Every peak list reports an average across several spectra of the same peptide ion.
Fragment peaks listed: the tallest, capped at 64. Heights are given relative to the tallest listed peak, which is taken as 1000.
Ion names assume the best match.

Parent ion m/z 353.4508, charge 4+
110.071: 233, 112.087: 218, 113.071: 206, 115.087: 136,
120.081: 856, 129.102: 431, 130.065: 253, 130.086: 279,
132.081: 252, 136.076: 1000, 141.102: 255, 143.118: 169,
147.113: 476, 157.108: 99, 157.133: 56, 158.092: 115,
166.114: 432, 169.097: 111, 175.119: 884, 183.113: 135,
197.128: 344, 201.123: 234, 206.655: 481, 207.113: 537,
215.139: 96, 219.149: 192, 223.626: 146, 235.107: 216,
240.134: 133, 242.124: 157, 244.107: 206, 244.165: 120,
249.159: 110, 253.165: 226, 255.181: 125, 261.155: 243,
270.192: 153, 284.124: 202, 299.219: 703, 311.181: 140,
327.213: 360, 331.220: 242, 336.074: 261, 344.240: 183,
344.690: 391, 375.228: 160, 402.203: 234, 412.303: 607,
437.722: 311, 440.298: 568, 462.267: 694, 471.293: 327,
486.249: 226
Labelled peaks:
y1 +R	175.119
y2 +R	331.220
y2²⁺	166.114
y3²⁺ +D	223.626
y5²⁺ +LE	344.690
y6²⁺ +D	402.203
y7²⁺ +A	437.722
y8²⁺ +P	486.249
b2 +IR	270.192
b3 +G	327.213
b4 +I	440.298
y1-H2O	157.108
y1-NH3	158.092
b2-NH3	253.165
a3	299.219
a4	412.303
int PAD	284.124
Imm-R-NH3	112.087
Best hit: IRGIPADLEDRR [99%]
Modified residues: none
Chemical formula: C59H103N21O19
Monoisotopic mass: 1409.7739 Da
Cleavages seen: 9 of 11
From protein: Malate synthase A (aceB, P08997)
Species: Escherichia coli

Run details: Organism of origin: Escherichia coli. The fragmentation method was HCD.